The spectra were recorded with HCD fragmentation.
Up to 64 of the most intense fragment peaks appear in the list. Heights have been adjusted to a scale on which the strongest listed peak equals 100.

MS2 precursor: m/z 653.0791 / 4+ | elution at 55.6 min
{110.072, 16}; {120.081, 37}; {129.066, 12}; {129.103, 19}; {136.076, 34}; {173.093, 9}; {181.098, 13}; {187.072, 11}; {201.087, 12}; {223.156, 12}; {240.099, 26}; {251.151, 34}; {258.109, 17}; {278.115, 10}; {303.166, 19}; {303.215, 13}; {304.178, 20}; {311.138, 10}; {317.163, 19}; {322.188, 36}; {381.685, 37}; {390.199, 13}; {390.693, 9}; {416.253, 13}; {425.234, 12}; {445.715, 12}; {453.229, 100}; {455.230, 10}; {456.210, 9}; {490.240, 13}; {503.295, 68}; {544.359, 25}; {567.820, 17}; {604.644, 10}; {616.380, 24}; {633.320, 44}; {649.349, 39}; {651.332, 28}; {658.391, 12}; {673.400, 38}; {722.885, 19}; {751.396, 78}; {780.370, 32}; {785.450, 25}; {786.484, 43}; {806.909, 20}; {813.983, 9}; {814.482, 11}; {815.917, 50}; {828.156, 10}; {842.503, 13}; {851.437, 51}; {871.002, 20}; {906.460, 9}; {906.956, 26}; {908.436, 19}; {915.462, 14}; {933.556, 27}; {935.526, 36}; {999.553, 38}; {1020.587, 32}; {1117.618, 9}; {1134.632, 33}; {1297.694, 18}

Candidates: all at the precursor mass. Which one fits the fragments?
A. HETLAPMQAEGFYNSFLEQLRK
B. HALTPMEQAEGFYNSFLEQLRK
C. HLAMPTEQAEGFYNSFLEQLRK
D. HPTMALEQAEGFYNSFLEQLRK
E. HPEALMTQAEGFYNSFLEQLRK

Selected: C, HLAMPTEQAEGFYNSFLEQLRK.

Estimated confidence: high, 99%
Annotated peaks: 110.072 (imm(H)) | 120.081 (imm(F)) | 129.103 (y1-H2O) | 136.076 (imm(Y)) | 173.093 (internal AE-CO) | 187.072 (internal EG) | 201.087 (internal AE) | 223.156 (a2) | 240.099 (internal EQ-H2O) | 251.151 (b2) | 258.109 (internal EQ) | 278.115 (internal YN) | 303.215 (y2) | 304.178 (b3-H2O) | 311.138 (internal FY) | 317.163 (b6-H2O++) | 322.188 (b3) | 381.685 (b7-H2O++) | 390.693 (b7++) | 425.234 (a4) | 445.715 (b8-H2O++) | 453.229 (b4) | 456.210 (internal PTEQ) | 490.240 (b9++) | 544.359 (y4) | 567.820 (y9++) | 633.320 (b6-H2O) | 649.349 (y10++) | 651.332 (b6) | 673.400 (y5) | 722.885 (y11++) | 751.396 (y12++) | 780.370 (b7) | 786.484 (y6) | 806.909 (y13-H2O++) | 815.917 (y13++) | 851.437 (y14++) | 906.460 (y15-H2O++) | 906.956 (y15-NH3++) | 908.436 (b8) | 915.462 (y15++) | 933.556 (y7) | 1020.587 (y8) | 1134.632 (y9) | 1297.694 (y10)